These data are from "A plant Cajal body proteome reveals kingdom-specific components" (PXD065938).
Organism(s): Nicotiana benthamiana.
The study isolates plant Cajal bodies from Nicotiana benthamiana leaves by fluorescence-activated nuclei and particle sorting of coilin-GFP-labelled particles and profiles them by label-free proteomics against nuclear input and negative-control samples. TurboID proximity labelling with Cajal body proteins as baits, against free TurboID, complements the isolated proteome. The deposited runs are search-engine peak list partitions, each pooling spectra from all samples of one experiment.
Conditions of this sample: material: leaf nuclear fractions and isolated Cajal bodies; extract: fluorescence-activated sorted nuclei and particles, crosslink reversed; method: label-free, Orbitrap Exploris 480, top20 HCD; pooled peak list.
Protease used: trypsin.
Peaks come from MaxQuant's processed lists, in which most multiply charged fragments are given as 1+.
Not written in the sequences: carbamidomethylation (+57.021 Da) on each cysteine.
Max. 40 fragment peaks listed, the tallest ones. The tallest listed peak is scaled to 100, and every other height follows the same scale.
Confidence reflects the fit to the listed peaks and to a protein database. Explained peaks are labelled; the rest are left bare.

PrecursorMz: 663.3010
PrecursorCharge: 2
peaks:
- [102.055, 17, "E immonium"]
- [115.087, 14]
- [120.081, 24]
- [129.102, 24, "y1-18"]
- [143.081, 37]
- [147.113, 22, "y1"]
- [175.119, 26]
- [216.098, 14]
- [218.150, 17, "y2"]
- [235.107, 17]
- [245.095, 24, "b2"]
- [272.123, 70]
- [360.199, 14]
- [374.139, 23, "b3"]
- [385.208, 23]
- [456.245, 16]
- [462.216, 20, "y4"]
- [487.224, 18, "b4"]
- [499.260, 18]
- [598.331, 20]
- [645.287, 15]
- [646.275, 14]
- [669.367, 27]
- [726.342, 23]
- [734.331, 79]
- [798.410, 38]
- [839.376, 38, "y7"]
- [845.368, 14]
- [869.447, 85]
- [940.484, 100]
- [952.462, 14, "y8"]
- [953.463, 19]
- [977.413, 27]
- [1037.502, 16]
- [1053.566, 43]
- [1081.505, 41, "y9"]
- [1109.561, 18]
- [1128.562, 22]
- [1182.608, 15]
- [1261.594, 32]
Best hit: PM(+15.99)EIYVDDEAK
Chance of being right: 95%
Modified residues: oxidation on M2 | Formula: C57H88N12O22S | Theoretical neutral mass: 1324.5857 Da | Share of listed intensity explained: 23% | Bond coverage: 6 of 10 | Measured neutral mass: 1324.587 Da | Residues whose order the peaks leave open: P1-M2, Y5-D7, D8-E9